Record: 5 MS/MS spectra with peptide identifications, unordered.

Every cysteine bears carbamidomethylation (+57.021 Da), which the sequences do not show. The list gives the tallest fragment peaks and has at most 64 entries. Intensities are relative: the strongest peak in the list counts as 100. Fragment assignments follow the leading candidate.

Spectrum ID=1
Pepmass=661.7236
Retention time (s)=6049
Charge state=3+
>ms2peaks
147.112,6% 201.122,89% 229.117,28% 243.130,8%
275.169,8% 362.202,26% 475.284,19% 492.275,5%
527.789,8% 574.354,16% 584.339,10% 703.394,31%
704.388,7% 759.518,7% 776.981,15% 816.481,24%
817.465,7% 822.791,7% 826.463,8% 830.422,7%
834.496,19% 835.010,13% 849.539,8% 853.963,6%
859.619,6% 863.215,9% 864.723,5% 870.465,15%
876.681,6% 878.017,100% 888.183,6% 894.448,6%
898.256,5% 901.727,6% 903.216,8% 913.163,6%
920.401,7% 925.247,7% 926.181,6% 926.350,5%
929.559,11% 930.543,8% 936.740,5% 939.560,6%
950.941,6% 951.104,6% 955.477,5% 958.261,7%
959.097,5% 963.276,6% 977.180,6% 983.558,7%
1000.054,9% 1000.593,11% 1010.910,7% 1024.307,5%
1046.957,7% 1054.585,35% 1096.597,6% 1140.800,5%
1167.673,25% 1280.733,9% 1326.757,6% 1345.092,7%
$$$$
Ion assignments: y1+ (147.112), y2+ (275.169), y3+ (362.202), y4+ (475.284), y5+ (574.354), y6+ (703.394), y7+ (816.481), y8+ (929.559), y9+ (1000.593), y14++ (776.981), y15++ (834.496), y16++ (878.017), b2+ (229.117), b8+ (870.465), b9+ (983.558), b9++ (492.275), b10+ (1054.585), b10++ (527.789), b11+ (1167.673), b11++ (584.339), b12+ (1280.733), a2+ (201.122), int(LE) (243.130)
Possible sequences:
- DLSDGLRLIALLEVLSQK (prob. 0.99)
Elemental formula: C88H155N23O28
Monoisotopic mass: 1982.1412 Da

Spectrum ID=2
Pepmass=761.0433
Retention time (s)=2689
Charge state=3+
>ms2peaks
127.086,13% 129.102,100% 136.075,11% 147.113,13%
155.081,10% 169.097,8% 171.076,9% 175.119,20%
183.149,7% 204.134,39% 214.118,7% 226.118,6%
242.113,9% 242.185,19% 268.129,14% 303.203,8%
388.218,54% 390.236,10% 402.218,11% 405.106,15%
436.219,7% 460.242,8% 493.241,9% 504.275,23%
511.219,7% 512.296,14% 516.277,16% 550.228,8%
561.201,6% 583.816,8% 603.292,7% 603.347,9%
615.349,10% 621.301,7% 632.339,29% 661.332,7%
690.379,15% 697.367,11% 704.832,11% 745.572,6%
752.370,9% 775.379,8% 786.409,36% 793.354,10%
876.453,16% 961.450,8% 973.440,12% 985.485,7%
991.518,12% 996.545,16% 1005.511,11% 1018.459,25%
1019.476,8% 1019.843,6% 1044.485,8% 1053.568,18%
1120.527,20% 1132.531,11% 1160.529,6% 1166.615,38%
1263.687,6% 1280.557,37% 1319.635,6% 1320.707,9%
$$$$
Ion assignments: y1+ (147.113), y2+ (204.134), y3+ (303.203), y4+ (390.236), y5+ (504.275), y6+ (603.347), y7+ (690.379), y8+ (876.453), y9+ (1005.511), y10+ (1120.527), y11+ (1280.557), y12++ (704.832), y1-H2O+ (129.102), y13-H2O++ (752.370), int(LKC) (402.218), int(CDE) (405.106)
Possible sequences:
- LSHHERLKCDEWSVNSVGK (prob. 0.99)
Elemental formula: C97H153N31O31S
Monoisotopic mass: 2280.1069 Da
Protein: Serotransferrin (TF, P02787)
Protein positions: 366-384

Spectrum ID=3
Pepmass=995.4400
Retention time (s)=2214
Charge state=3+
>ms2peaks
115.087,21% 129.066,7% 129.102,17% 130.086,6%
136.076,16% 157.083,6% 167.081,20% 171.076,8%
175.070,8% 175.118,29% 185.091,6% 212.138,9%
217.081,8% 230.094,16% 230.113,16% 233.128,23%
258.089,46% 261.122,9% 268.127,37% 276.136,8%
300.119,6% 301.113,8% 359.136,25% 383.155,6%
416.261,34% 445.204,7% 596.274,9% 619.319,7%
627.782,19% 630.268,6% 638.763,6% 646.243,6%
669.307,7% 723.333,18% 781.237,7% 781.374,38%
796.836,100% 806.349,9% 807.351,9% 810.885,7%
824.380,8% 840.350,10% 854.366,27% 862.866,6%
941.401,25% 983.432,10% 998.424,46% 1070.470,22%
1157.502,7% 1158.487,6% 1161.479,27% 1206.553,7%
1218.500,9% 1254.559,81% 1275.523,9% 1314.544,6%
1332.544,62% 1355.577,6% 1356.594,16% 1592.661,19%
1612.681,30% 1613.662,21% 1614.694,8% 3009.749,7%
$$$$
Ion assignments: y1+ (175.118), y6+ (596.274), y10+ (854.366), y11+ (941.401), y12+ (998.424), y13+ (1161.479), y14+ (1218.500), y15+ (1275.523), y16+ (1332.544), y18+ (1592.661), y18++ (796.836), y19++ (840.350), y5-H2O++ (261.122), y16-H2O+ (1314.544), immonium Y (136.076)
Possible sequences:
- (+42.01)-GPMKGGSFGGRSSGSPYGGGYGSGGGSGGYGSR (prob. 0.90)
Elemental formula: C124H182N40O45S
Monoisotopic mass: 2983.2903 Da
Protein: Heterogeneous nuclear ribonucleoprotein A3 (HNRNPA3, P51991)
Protein positions: 344-376

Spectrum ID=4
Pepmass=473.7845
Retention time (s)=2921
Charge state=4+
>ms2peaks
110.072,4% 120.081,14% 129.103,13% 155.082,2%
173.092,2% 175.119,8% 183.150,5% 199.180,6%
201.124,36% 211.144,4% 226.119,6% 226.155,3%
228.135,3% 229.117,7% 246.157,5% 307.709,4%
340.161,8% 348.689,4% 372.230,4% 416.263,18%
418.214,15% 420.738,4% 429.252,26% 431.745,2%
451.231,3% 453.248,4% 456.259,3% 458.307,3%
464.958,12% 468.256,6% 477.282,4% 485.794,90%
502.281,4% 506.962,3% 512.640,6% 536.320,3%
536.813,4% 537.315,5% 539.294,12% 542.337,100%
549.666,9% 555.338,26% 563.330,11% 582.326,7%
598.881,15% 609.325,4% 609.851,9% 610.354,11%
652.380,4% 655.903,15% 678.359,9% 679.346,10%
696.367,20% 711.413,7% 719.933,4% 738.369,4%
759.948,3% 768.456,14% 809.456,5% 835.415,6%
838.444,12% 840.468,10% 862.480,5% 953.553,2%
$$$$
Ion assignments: y6++ (307.709), y7++ (372.230), y8++ (429.252), y9++ (485.794), y10++ (542.337), y11++ (598.881), y12++ (655.903), y13++ (719.933), y14++ (768.456), y15+++ (555.338), b2+ (229.117), b5+ (582.326), b6+ (696.367), b6++ (348.689), b7+ (809.456), y8-NH3+ (840.468), y8-NH3++ (420.738), y9-NH3+ (953.553), y9-NH3++ (477.282), y13-NH3++ (711.413), y14-NH3++ (759.948), b6-H2O+ (678.359), b6-NH3+ (679.346), b8-NH3++ (453.248), a2+ (201.124), int(PQ) (226.119), int(KP) (226.155), int(NL) (228.135), int(PQN) (340.161), int(KPQN) (468.256)
Possible sequences:
- DLKPQNLLINELGAIKL (prob. 0.98)
Elemental formula: C86H150N22O25
Monoisotopic mass: 1891.1142 Da
Protein: Cyclin-dependent kinase 3 (CDK3, Q00526)
Protein positions: 127-143

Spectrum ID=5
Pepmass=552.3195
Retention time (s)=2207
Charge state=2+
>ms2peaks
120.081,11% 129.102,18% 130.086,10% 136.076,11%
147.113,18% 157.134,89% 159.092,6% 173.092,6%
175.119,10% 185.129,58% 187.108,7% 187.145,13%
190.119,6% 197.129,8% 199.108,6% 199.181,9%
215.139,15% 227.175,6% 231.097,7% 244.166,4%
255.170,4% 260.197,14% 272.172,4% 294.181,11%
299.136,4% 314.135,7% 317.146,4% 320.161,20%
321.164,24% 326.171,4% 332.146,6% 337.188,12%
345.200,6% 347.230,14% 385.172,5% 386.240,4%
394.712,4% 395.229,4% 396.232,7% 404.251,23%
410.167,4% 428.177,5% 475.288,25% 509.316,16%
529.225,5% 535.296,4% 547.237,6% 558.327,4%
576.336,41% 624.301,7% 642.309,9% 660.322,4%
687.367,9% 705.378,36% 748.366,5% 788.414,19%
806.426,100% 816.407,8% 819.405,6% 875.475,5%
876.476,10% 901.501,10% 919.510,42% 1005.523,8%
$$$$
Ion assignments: y1+ (147.113), y2+ (260.197), y3+ (347.230), y4+ (404.251), y5+ (475.288), y6+ (576.336), y7+ (705.378), y8+ (806.426), y9+ (919.510), b2+ (185.129), y1-H2O+ (129.102), y1-NH3+ (130.086), y4-H2O+ (386.240), y6-H2O+ (558.327), y7-H2O+ (687.367), y8-H2O+ (788.414), y8-H2O++ (394.712), y9-H2O+ (901.501), a2+ (157.134), int(TA) (173.092), int(IT-CO) (187.145), int(IT-H2O) (197.129), int(LI-CO) (199.181), int(IT) (215.139), int(LI) (227.175), int(TE) (231.097), int(TET-H2O) (314.135), int(TAGS) (317.146), int(TET) (332.146)
Possible sequences:
- ALITETAGSLK (prob. 0.99)
Elemental formula: C48H86N12O17
Monoisotopic mass: 1102.6234 Da
Protein: Rho guanine nucleotide exchange factor 1 (ARHGEF1, Q92888)
Protein positions: 753-763

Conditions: This sample is of Homo sapiens origin. Which fragmentation method? HCD.